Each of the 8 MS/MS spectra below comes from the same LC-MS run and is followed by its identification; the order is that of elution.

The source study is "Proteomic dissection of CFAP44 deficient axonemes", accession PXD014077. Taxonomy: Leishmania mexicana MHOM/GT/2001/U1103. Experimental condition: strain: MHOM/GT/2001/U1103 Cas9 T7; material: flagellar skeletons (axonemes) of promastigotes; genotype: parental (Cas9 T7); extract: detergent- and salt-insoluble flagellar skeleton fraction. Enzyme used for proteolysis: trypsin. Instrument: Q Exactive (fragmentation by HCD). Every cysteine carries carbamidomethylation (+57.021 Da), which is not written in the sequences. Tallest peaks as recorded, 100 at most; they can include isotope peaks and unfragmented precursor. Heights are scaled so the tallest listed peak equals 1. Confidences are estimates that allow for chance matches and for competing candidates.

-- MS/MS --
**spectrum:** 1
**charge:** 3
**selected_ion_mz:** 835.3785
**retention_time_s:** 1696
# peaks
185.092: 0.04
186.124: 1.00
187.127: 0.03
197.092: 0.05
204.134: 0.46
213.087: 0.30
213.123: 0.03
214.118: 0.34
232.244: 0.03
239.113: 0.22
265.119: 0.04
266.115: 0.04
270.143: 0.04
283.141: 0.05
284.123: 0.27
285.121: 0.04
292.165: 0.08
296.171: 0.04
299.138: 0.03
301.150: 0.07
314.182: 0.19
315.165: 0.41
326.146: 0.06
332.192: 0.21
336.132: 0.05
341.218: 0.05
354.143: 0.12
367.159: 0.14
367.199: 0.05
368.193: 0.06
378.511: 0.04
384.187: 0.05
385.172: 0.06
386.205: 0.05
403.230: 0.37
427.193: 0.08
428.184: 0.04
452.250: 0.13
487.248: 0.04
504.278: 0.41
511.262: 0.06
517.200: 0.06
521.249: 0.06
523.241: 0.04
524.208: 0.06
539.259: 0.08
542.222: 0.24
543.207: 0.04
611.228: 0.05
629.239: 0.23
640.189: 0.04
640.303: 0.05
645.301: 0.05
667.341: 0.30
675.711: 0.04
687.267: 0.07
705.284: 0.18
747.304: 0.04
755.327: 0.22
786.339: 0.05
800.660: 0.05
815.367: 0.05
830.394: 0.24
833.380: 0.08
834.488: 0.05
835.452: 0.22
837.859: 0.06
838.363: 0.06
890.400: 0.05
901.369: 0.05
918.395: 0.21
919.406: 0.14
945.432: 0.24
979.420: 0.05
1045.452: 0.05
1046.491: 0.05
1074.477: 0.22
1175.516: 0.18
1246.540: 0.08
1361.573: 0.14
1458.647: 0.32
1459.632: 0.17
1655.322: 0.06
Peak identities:
- a2, 186.124
- y2, 204.134
- y5, 504.278
- y3-17, 315.165
- y4, 403.230
- b2, 214.118
- y13, 1458.647
- y6, 667.341
- internal PD, 213.087
- b3-17, 284.123
- y8, 945.432
- y7, 830.394
- internal PDATED, 629.239
- internal TH, 239.113
- b7, 755.327
- y9, 1074.477
- b8, 918.395
- y3, 332.192
- y3-18, 314.182
- y10, 1175.516
- b8 13C, 919.406
- y12, 1361.573
- internal HTD, 354.143
- y11, 1246.540
- b5, 539.259
- internal STHT, 427.193
- internal YK, 292.165
- b3, 301.150
- b15^2 13C, 838.363
- b15^2, 837.859
- internal HTDY, 517.200
- a5, 511.262
- b4-17, 385.172
- internal STH, 326.146
- b5-18, 521.249
- b3-18, 283.141
- b9, 1046.491
- a8, 890.400
- internal HTD-18, 336.132
- b6, 640.303
- b2-17, 197.092
- b8-17, 901.369
- y4-17, 386.205
- b4-18, 384.187
- internal PD-28, 185.092
- y5-17, 487.248
- internal YT, 265.119
- internal DYYT, 543.207
- a2 13C, 187.127
Putative peptide: NVSTHTDYKPDATEDYYTAQGK
Estimated confidence: 0.99
Other contenders: none
Modifications: none; Elemental formula: C108H158N28O41; Species: Leishmania mexicana; Order taken from the database: N1-V2, T4-H5, G21-K22

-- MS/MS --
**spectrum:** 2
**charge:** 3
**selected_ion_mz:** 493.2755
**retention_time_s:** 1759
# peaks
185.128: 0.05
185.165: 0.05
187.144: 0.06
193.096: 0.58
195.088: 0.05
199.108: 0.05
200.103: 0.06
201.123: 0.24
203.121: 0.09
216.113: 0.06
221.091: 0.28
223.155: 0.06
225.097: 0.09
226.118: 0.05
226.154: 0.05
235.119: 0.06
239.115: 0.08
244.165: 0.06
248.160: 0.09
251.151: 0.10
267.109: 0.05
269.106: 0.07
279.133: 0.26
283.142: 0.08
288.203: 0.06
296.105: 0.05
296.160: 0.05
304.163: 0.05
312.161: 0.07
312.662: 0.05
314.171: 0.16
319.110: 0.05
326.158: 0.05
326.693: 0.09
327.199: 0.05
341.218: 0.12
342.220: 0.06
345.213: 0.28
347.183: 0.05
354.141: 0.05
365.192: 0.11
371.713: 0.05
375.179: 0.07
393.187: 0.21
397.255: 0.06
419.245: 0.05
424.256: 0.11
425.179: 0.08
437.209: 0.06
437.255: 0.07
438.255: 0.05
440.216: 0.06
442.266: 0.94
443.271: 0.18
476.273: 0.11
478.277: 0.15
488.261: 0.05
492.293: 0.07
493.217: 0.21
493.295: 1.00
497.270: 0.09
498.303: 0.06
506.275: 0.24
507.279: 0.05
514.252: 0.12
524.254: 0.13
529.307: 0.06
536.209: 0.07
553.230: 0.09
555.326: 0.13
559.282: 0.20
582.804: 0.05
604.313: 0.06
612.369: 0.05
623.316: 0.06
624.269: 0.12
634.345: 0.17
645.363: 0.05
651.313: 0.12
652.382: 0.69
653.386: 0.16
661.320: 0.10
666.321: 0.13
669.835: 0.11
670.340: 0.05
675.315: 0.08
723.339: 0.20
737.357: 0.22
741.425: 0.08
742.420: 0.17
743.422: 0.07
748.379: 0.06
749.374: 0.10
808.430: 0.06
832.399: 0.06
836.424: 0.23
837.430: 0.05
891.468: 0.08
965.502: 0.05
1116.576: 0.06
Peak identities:
- y4, 442.266
- y3, 345.213
- b2, 201.123
- y4 13C, 443.271
- y4-18, 424.256
- y2, 248.160
- b11-17, 1116.576
- y6, 612.369
- y9, 965.502
- y11^2, 582.804
- y3-18, 327.199
Putative peptide: SLLAQSHEAVPPTK
Estimated confidence: 0.90
Other contenders: none
Modifications: none; Elemental formula: C65H108N18O21; Species: Leishmania mexicana; Order taken from the database: S1-L2, A4-Q5, S6-E8, A9-V10, T13-K14

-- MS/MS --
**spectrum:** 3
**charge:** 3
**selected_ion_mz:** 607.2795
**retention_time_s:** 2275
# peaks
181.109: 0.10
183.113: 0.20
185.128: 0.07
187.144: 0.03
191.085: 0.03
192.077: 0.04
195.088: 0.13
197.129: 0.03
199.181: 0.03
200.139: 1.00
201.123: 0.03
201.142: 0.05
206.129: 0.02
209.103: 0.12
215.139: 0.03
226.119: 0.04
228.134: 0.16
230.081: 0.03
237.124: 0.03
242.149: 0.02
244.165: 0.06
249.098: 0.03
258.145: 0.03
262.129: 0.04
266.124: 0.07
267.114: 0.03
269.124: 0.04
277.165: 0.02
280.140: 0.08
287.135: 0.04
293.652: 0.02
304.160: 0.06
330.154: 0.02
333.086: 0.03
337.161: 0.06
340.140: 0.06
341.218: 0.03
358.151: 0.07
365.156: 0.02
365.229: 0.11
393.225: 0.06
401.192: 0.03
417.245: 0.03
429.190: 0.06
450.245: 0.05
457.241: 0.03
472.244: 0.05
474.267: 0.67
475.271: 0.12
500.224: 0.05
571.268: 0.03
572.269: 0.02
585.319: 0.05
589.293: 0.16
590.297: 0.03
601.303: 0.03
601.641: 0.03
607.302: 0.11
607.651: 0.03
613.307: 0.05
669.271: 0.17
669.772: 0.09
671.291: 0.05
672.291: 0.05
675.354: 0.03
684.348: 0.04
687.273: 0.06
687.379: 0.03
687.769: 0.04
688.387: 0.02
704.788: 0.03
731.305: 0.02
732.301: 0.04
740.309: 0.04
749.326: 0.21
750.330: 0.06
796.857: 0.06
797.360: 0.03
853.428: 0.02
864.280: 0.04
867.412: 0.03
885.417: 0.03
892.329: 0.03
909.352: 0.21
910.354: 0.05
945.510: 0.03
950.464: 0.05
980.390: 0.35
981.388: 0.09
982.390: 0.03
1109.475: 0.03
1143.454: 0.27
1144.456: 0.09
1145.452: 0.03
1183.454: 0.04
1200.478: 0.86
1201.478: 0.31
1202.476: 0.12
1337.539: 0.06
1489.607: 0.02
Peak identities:
- a2, 200.139
- y10, 1200.478
- y4, 474.267
- y8, 980.390
- y10 13C, 1201.478
- y9, 1143.454
- y7, 909.352
- y6, 749.326
- y11^2, 669.271
- y5, 589.293
- b2, 228.134
- internal HG, 195.088
- y4 13C, 475.271
- y10 13C2, 1202.476
- internal AH, 209.103
- internal AH-28, 181.109
- y9 13C, 1144.456
- y11^2 13C, 669.772
- y8 13C, 981.388
- internal AAH, 280.140
- internal LA, 185.128
- internal AHG, 266.124
- internal HGY, 358.151
- y11, 1337.539
- y2, 304.160
- internal AAHG, 337.161
- y6 13C, 750.330
- internal LAAH, 393.225
- y14^2, 796.857
- internal AHGY, 429.190
- a2 13C, 201.142
- y7 13C, 910.354
- y6-17, 732.301
- y10-17, 1183.454
- y13^2, 740.309
- y2-17, 287.135
- b3, 341.218
- y3, 417.245
- y4-17, 457.241
- y8 13C2, 982.390
- y7-17, 892.329
- y12^2, 704.788
- y9 13C2, 1145.452
- internal CDG, 333.086
- y14^2 13C, 797.360
- y5 13C, 590.297
- y6-18, 731.305
Putative peptide: NILAAHGYACCDGLER
Estimated confidence: 0.99
Other contenders: none
Modifications: only the fixed ones; Elemental formula: C75H118N24O25S2; Species: Leishmania mexicana; Order taken from the database: N1-I2, E15-R16

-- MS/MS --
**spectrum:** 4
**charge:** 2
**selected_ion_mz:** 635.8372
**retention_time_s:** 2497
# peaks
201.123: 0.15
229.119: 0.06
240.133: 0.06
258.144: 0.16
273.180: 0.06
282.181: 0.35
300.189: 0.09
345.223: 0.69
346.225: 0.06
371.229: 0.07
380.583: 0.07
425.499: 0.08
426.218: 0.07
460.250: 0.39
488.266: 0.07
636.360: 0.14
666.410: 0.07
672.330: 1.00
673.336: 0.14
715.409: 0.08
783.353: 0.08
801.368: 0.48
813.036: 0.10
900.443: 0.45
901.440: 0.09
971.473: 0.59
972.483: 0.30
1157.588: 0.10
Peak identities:
- y6, 672.330
- y3, 345.223
- y9, 971.473
- y7, 801.368
- y8, 900.443
- y4, 460.250
- b3-18, 282.181
- y9 13C, 972.483
- internal SVA, 258.144
- b2, 201.123
- y6 13C, 673.336
- y11, 1157.588
- y8 13C, 901.440
- b3, 300.189
- y7-18, 783.353
- b4, 371.229
- y3 13C, 346.225
- internal VE, 229.119
- internal SVA-18, 240.133
Putative peptide: ISVAVEPDDGLR
Estimated confidence: 0.99
Other contenders: none
Modifications: none; Elemental formula: C54H91N15O20; Species: Leishmania mexicana; Order taken from the database: P7-D8, G10-R12

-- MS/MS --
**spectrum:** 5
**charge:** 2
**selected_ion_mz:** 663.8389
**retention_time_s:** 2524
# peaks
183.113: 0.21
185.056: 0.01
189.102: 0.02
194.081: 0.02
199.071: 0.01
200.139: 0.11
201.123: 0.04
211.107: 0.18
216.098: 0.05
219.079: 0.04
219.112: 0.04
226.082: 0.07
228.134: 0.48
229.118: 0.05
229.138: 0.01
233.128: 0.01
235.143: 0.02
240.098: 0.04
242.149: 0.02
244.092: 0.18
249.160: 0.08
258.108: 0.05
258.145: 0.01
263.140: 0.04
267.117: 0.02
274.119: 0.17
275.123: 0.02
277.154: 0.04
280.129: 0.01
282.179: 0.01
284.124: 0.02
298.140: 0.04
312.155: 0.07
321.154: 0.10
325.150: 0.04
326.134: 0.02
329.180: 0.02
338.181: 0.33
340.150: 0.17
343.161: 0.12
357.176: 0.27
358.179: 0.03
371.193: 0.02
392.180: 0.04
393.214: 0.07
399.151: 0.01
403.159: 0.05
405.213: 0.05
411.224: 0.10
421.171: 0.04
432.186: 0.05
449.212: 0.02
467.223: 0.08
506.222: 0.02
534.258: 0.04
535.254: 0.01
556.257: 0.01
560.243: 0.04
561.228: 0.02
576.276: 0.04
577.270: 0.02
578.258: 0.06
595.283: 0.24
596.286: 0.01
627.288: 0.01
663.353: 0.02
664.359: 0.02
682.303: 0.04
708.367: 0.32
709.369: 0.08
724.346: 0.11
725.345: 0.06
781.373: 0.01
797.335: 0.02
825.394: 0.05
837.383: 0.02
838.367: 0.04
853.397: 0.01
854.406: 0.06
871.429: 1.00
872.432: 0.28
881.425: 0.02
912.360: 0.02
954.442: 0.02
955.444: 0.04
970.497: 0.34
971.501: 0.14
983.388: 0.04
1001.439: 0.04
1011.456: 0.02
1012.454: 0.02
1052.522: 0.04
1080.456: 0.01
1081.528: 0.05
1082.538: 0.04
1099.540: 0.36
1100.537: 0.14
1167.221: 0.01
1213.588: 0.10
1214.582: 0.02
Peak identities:
- y6, 871.429
- b2, 228.134
- y8, 1099.540
- y7, 970.497
- y2, 338.181
- y5, 708.367
- y6 13C, 872.432
- b3, 357.176
- y4, 595.283
- internal NE, 244.092
- b2-17, 211.107
- b3-17, 340.150
- y7 13C, 971.501
- y8 13C, 1100.537
- internal NEV, 343.161
- a2, 200.139
- y2-17, 321.154
- y9, 1213.588
- y5 13C, 709.369
- internal YI-28, 249.160
- y3, 467.223
- internal NE-18, 226.082
- y4-17, 578.258
- y6-17, 854.406
- internal NE-28, 216.098
- internal QE, 258.108
- y8-18, 1081.528
- internal QEY-18, 403.159
- internal EV, 229.118
- internal YIQ, 405.213
- internal NEV-18, 325.150
- internal EV-28, 201.123
- internal YIQE, 534.258
- internal VY, 263.140
- internal YI, 277.154
- internal QE-18, 240.098
- y8-18 13C, 1082.538
- internal QEY, 421.171
- internal EVY, 392.180
- b3 13C, 358.179
- internal IQE, 371.193
- y4-18, 577.270
- y9 13C, 1214.582
- internal IQ, 242.149
- y3-18, 449.212
- internal VY-28, 235.143
- internal NEVY, 506.222
- a3, 329.180
- y4 13C, 596.286
- b2 13C, 229.138
Putative peptide: LNEVYIQEYR
Estimated confidence: 0.99
Other contenders: none
Modifications: none; Elemental formula: C60H91N15O19; Species: Leishmania mexicana; Order taken from the database: Y9-R10

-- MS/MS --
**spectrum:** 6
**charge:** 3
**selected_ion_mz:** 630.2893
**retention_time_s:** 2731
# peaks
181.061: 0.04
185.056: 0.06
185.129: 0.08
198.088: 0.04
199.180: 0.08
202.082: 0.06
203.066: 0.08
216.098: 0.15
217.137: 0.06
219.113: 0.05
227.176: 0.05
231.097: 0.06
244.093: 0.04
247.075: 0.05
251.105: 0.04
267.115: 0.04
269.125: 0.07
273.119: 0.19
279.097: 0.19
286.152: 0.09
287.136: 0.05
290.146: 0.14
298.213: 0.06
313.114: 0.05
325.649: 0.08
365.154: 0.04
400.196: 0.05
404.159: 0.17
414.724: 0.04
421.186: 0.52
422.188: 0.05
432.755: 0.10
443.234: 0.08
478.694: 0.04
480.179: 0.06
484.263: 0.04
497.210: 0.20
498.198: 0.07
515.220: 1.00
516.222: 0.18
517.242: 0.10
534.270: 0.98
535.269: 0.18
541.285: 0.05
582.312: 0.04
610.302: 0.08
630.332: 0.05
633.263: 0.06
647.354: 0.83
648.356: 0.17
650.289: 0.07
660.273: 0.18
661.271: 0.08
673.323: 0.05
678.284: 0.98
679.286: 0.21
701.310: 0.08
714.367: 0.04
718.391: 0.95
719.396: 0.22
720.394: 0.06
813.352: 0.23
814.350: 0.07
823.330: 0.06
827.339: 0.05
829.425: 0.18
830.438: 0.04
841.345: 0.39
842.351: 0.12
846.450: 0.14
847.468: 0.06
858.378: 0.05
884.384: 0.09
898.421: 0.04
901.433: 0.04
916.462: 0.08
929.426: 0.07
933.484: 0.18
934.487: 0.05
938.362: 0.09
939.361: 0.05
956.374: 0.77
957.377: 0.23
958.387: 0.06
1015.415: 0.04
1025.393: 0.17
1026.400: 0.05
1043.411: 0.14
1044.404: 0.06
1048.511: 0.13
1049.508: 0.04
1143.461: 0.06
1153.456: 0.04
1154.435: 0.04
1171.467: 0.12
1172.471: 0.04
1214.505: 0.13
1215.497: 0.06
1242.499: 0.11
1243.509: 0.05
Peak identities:
- b4, 515.220
- b5, 678.284
- y4, 534.270
- y6, 718.391
- y5, 647.354
- b7, 956.374
- y3, 421.186
- b6, 841.345
- b7 13C, 957.377
- a6, 813.352
- y6 13C, 719.396
- b5 13C, 679.286
- b4-18, 497.210
- y2-17, 273.119
- internal DY, 279.097
- b5-18, 660.273
- y4 13C, 535.269
- y8, 933.484
- b4 13C, 516.222
- y7-17, 829.425
- y3-17, 404.159
- y5 13C, 648.356
- b8-18, 1025.393
- internal SQ, 216.098
- b8, 1043.411
- y7, 846.450
- y2, 290.146
- a10, 1214.505
- y9, 1048.511
- b9, 1171.467
- b6 13C, 842.351
- b10, 1242.499
- y4-17, 517.242
- b7-18, 938.362
- b2, 286.152
- internal LL-28, 199.180
- internal DS, 203.066
- b5-18 13C, 661.271
- internal AL, 185.129
- y8-17, 916.462
- b2-17, 269.125
- a6 13C, 814.350
- a5, 650.289
- b4-17, 498.198
- b6-18, 823.330
- b7 13C2, 958.387
- internal ALL, 298.213
- y6 13C2, 720.394
- internal DS-18, 185.056
- y3 13C, 422.188
- internal SQA, 287.136
- b3, 400.196
- b8-18 13C, 1026.400
- internal MD, 247.075
- b10 13C, 1243.509
- y8 13C, 934.487
- internal LL, 227.176
- b7-18 13C, 939.361
- internal DY-28, 251.105
- b9 13C, 1172.471
- a8, 1015.415
- b7^2, 478.694
- y9 13C, 1049.508
- b9-17, 1154.435
- internal SQ-18, 198.088
- b9-18, 1153.456
- y7-18^2, 414.724
Putative peptide: ERNDYYDSQALLMDR
Estimated confidence: 0.99
Other contenders: none
Modifications: none; Elemental formula: C79H121N23O29S; Species: Leishmania mexicana; Order taken from the database: E1-R2, D14-R15

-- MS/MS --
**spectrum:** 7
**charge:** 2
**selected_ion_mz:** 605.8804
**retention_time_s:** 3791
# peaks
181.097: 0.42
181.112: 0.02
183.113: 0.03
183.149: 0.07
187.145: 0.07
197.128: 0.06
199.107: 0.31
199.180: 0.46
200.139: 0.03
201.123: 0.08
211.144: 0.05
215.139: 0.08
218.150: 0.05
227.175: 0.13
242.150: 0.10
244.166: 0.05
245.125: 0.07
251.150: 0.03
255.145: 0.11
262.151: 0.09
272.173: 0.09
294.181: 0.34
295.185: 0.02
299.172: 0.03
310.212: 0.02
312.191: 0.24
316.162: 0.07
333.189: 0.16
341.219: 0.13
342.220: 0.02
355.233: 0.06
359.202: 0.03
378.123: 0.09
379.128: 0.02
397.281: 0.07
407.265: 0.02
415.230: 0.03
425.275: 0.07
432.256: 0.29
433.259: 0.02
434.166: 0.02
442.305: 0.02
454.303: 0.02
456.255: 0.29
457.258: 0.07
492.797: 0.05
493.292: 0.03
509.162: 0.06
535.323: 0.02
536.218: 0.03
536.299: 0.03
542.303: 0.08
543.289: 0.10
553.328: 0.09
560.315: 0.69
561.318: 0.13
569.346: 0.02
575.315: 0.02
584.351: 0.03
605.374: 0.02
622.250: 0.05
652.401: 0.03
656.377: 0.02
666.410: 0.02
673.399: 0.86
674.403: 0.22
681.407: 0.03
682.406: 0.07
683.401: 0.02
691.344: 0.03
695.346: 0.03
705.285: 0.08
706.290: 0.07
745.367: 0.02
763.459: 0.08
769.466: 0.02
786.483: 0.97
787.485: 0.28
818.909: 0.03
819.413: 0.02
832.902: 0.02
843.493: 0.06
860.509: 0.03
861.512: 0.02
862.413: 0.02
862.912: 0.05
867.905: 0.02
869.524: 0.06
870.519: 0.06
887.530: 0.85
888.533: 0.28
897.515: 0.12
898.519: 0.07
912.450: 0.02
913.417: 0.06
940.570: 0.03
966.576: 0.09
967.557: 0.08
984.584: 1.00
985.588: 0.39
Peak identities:
- y9, 984.584
- y7, 786.483
- y6, 673.399
- y8, 887.530
- y5, 560.315
- a2, 199.180
- internal PT-18, 181.097
- y9 13C, 985.588
- internal LPT-18, 294.181
- internal PT, 199.107
- y4, 432.256
- y8 13C, 888.533
- y7 13C, 787.485
- internal LPT, 312.191
- y6 13C, 674.403
- y3, 333.189
- y5 13C, 561.318
- b2, 227.175
- internal LQV, 341.219
- y5-17, 543.289
- internal LQ, 242.150
- y9-18, 966.576
- y2, 262.151
- y9-17, 967.557
- y5-18, 542.303
- internal TL, 215.139
- internal LP-28, 183.149
- internal TL-28, 187.145
- a4, 397.281
- y3-17, 316.162
- b4, 425.275
- y2-17, 245.125
- internal TL-18, 197.128
- internal LLQ, 355.233
- y8-18, 869.524
- y9^2, 492.797
- internal LP, 211.144
- y4-17, 415.230
- internal QVA, 299.172
- internal PTLLQV, 652.401
- y6-17, 656.377
- internal LPT-18 13C, 295.185
- internal LQV 13C, 342.220
- b4-18, 407.265
- internal LLQV, 454.303
- y4 13C, 433.259
Putative peptide: LLPTLLQVASR
Estimated confidence: 0.99
Other contenders: none
Modifications: none; Elemental formula: C55H99N15O15; Species: Leishmania mexicana; Order taken from the database: S10-R11

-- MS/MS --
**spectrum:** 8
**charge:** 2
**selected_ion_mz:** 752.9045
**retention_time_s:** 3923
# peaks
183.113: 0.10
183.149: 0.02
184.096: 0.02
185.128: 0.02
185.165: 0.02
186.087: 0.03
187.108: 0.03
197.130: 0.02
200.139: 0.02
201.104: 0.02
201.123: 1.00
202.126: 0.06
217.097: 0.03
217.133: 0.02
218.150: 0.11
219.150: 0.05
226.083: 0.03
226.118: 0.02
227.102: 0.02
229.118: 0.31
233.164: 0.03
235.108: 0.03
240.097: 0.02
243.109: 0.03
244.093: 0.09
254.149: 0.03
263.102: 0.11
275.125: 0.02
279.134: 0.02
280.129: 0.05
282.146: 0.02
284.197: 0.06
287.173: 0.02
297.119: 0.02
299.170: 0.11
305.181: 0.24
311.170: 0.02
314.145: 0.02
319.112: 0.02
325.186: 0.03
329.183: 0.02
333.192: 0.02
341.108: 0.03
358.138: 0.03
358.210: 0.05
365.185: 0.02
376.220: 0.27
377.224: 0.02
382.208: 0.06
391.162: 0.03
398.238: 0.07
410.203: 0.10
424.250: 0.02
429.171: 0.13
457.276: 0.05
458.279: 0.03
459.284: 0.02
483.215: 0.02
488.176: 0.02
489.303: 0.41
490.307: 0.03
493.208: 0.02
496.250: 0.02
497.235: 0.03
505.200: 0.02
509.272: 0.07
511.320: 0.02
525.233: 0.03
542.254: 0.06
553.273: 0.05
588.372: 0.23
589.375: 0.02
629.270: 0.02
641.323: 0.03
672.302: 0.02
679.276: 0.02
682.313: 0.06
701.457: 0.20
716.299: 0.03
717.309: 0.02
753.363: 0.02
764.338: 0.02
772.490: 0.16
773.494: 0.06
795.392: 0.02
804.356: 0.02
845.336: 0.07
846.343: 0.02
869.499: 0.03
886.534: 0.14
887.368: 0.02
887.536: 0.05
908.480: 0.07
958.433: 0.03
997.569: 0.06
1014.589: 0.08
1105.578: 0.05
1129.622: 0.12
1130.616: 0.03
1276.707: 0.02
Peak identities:
- a2, 201.123
- y5, 489.303
- b2, 229.118
- y4, 376.220
- y3, 305.181
- y6, 588.372
- y7, 701.457
- y8, 772.490
- y9, 886.534
- internal DQNA, 429.171
- y11, 1129.622
- y2, 218.150
- internal NAL, 299.170
- internal FD, 263.102
- internal DQ, 244.093
- y10, 1014.589
- internal NALV, 398.238
- y10-17, 997.569
- y8 13C, 773.494
- a2 13C, 202.126
- internal ALV, 284.197
- y4-18, 358.210
- y9 13C, 887.536
- internal QN, 243.109
- internal DQN, 358.138
- internal FDQ, 391.162
- y11 13C, 1130.616
- internal NA, 186.087
- y5 13C, 490.307
- b6-17, 716.299
- internal FD-28, 235.108
- y9-17, 869.499
- y6 13C, 589.375
- b7, 804.356
- y3-18, 287.173
- y12, 1276.707
- y4 13C, 377.224
- internal QNA, 314.145
- internal AL, 185.128
- y2-18, 200.139
- internal FDQN, 505.200
Putative peptide: DLFDQNALVLASAK
Estimated confidence: 0.99
Other contenders: none
Modifications: none; Elemental formula: C67H109N17O22; Species: Leishmania mexicana; Order taken from the database: D1-L2, A13-K14